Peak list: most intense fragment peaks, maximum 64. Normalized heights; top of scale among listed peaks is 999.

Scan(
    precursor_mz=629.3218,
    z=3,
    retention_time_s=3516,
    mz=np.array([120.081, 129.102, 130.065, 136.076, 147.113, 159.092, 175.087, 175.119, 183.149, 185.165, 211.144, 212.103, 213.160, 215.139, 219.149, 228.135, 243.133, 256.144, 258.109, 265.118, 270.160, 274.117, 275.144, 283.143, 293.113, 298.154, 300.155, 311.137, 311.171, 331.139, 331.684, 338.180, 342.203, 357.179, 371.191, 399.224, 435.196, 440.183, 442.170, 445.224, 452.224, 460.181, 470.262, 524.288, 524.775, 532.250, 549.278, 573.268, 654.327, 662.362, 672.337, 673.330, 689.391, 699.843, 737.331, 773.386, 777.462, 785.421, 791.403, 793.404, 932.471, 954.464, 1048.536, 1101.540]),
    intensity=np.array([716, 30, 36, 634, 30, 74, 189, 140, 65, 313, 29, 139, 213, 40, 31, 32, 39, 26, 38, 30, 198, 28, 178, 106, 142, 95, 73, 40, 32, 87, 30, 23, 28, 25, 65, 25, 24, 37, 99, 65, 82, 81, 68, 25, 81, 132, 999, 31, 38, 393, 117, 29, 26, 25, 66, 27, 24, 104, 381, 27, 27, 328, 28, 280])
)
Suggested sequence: VLEGAW[+15.9949]IFYELPNYR (good)
Mods: oxidation on W6
Theoretical neutral mass: 1884.9410 Da
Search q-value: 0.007
Protein match: Gamma-crystallin S (CRYGS, P06504)
Position in protein: 132-146
Species: Bos taurus
Observed mass: 1884.944 Da
Order not fixed by the main ion series: V1-L2
Fragment assignments:
  175.119 y1
  338.180 y2
  452.224 y3
  549.278 y4
  275.144 y4++
  662.362 y5
  331.684 y5++
  791.403 y6
  954.464 y7
  1101.540 y8
  213.160 b2
  342.203 b3
  399.224 b4
  470.262 b5
  672.337 b6
  785.421 b7
  435.196 y3-NH3
  532.250 y4-NH3
  773.386 y6-H2O
  699.843 y10-H2O++
  654.327 b6-H2O
  185.165 a2
  183.149 internal-LP-CO
  211.144 internal-LP
  212.103 internal-PN
  215.139 internal-LE-CO
  243.133 internal-LE
  258.109 internal-EGA
  265.118 internal-YE-CO
  274.117 internal-AW[+15.9949]
  283.143 internal-FY-CO
  293.113 internal-YE
  300.155 internal-LEG
  311.137 internal-FY
  331.139 internal-GAW[+15.9949]
  371.191 internal-LEGA
  440.183 internal-FYE
  460.181 internal-EGAW[+15.9949]
  120.081 Imm-F
  136.076 Imm-Y
  159.092 Imm-W

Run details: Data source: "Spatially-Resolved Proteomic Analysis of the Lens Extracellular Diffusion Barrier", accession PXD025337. Sample origin: Bos taurus. The sample: material: lens cortex (laser capture microdissected). Protease for the digest: trypsin. Note that the data were acquired on Q Exactive Plus with HCD fragmentation.